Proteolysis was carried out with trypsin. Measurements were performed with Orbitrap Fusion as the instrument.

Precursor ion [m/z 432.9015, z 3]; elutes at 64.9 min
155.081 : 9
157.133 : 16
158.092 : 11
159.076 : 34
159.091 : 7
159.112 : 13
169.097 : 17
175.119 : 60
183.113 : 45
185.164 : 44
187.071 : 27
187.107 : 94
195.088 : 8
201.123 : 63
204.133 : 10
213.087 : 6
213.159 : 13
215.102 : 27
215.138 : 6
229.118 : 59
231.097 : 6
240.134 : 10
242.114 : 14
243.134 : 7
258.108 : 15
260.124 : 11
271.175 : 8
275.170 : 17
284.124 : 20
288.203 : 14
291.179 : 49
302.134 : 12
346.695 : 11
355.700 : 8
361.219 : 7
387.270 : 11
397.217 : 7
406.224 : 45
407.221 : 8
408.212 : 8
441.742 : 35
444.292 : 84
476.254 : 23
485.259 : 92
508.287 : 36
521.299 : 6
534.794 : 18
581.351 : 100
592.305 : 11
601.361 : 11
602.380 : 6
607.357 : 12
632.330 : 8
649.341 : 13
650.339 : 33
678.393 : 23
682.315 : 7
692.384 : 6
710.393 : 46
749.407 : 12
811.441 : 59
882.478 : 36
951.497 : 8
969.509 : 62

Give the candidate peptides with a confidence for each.
#1 LDVSATEHGVIR (99%)

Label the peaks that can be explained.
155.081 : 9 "?"
157.133 : 16 "?"
158.092 : 11 "y1-NH3"
159.076 : 34 "SA internal"
159.091 : 7 "?"
159.112 : 13 "VS-CO internal"
169.097 : 17 "VS-H2O internal"
175.119 : 60 "y1"
183.113 : 45 "?"
185.164 : 44 "VI-CO internal"
187.071 : 27 "?"
187.107 : 94 "VS internal"
195.088 : 8 "HG internal"
201.123 : 63 "a2"
204.133 : 10 "?"
213.087 : 6 "TE-H2O internal"
213.159 : 13 "VI internal"
215.102 : 27 "DV internal"
215.138 : 6 "?"
229.118 : 59 "b2"
231.097 : 6 "TE internal"
240.134 : 10 "?"
242.114 : 14 "SAT-H2O internal"
243.134 : 7 "?"
258.108 : 15 "?"
260.124 : 11 "SAT internal"
271.175 : 8 "y2-NH3"
275.170 : 17 "?"
284.124 : 20 "DVS-H2O internal"
288.203 : 14 "y2"
291.179 : 49 "y5++"
302.134 : 12 "DVS internal"
346.695 : 11 "y6-H2O++"
355.700 : 8 "y6++"
361.219 : 7 "?"
387.270 : 11 "y3"
397.217 : 7 "y7-H2O++"
406.224 : 45 "y7++"
407.221 : 8 "?"
408.212 : 8 "?"
441.742 : 35 "y8++"
444.292 : 84 "y4"
476.254 : 23 "y9-H2O++"
485.259 : 92 "y9++"
508.287 : 36 "?"
521.299 : 6 "?"
534.794 : 18 "y10++"
581.351 : 100 "y5"
592.305 : 11 "y11++"
601.361 : 11 "?"
602.380 : 6 "?"
607.357 : 12 "?"
632.330 : 8 "?"
649.341 : 13 "?"
650.339 : 33 "?"
678.393 : 23 "?"
682.315 : 7 "?"
692.384 : 6 "y6-H2O"
710.393 : 46 "y6"
749.407 : 12 "?"
811.441 : 59 "y7"
882.478 : 36 "y8"
951.497 : 8 "y9-H2O"
969.509 : 62 "y9"

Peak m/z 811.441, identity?
mz=811.441; ion=y7; description=the last 7 residues (TEHGVIR), charge 1+